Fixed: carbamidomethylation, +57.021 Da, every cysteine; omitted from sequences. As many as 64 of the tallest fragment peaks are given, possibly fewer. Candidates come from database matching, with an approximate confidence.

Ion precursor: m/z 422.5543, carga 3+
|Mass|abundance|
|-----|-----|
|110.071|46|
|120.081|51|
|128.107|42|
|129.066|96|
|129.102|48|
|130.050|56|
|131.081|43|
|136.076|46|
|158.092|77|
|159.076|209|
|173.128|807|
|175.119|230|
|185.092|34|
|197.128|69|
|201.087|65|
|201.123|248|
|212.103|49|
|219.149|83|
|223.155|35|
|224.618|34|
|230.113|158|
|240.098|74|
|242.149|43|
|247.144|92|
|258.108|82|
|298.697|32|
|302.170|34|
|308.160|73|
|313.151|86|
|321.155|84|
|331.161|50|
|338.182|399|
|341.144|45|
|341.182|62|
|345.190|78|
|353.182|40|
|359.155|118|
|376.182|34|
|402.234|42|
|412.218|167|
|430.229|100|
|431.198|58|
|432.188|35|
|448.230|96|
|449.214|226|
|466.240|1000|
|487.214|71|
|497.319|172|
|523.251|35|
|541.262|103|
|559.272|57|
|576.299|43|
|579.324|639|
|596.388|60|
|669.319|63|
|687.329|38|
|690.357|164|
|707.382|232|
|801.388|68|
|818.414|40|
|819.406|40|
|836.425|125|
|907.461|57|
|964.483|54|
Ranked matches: {"TVTGAEQIQYR": "99%"}
Molecular formula: C54H88N16O19
Calculated monoisotopic mass: 1264.6412 Da
Precursor mass error: -0.1 ppm
Bond coverage: 9 of 10
From protein: Calpain-13 (CAPN13, Q6MZZ7)
Protein positions: 252-262
Measured neutral mass: 1264.641 Da
Interpreted peaks:
ion	m/z
internal GA	129.066
internal TG-CO	131.081
immonium Y	136.076
y1-NH3	158.092
internal TG	159.076
a2	173.128
y1	175.119
internal AE	201.087
b2	201.123
internal TGA-H2O	212.103
internal TGA	230.113
internal EQ-H2O	240.098
internal QI	242.149
internal EQ	258.108
b3	302.170
y2-NH3	321.155
y2	338.182
b4-H2O	341.182
internal TGAE	359.155
a5	402.234
b5-H2O	412.218
b5	430.229
y3-H2O	448.230
y3-NH3	449.214
y3	466.240
b6-H2O	541.262
b6	559.272
y4	579.324
b7-H2O	669.319
b7	687.329
y5-NH3	690.357
y5	707.382
y6-H2O	818.414
y6	836.425
y7	907.461
y8	964.483

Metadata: The sample under study is from Homo sapiens. For these spectra the fragmentation method was HCD.